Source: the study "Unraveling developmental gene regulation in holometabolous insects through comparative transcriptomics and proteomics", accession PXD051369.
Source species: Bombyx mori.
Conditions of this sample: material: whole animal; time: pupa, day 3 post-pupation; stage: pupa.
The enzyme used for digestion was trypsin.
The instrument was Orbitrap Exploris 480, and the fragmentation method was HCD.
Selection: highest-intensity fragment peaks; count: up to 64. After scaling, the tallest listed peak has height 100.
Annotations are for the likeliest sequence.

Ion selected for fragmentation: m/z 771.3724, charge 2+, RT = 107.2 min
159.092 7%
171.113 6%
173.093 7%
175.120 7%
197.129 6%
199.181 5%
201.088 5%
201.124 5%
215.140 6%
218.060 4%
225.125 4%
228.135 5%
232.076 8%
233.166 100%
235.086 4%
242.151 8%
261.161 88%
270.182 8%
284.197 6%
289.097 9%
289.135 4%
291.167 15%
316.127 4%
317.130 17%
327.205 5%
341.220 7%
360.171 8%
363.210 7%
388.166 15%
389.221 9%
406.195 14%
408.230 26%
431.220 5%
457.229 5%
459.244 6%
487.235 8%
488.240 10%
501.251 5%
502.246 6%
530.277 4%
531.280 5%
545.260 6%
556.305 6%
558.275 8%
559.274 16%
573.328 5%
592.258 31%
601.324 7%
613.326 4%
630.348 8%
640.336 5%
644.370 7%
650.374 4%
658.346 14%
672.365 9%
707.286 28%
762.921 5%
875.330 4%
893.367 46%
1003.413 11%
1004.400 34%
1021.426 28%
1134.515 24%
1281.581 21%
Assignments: 159.092 = Imm-W; 233.166 = a2+; 242.151 = int(IQ); 261.161 = b2+; 291.167 = y3+; 389.221 = int(FIQ); 406.195 = y4+; 408.230 = b3+; 592.258 = y6+; 707.286 = y7+; 893.367 = y8+; 1003.413 = y9-H2O+; 1004.400 = y9-NH3+; 1021.426 = y9+; 1134.515 = y10+; 1281.581 = y11+
Best hit: FLFIQWDGEDGSK
Confidence in the match: strong, 90%
Modified residues: none
Formula: C72H100N16O22
Monoisotopic mass: 1540.7198 Da
Error: +6.8 ppm
Bond coverage: 8 of 12
Source protein: Regucalcin (101745878, A0A8R2APY2)
Location: 77-89
Species: Bombyx mori